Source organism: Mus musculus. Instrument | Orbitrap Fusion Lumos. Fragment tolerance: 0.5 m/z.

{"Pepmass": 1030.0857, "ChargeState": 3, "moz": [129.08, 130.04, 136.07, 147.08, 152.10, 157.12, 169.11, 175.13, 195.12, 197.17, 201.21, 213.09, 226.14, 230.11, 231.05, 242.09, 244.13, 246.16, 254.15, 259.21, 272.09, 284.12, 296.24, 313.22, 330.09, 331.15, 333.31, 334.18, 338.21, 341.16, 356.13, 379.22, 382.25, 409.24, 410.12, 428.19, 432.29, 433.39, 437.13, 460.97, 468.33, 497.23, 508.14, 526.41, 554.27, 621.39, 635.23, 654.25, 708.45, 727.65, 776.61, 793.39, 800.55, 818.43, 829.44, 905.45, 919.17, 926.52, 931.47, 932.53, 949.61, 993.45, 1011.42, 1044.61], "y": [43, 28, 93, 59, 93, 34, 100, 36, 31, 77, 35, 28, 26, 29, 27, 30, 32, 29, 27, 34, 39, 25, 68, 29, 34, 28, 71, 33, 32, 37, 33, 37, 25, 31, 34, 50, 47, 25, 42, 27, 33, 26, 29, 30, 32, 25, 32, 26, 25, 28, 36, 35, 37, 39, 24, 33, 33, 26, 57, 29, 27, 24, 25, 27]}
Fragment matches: none
Interpretation: unidentified
Precursor neutral mass: 3087.235 Da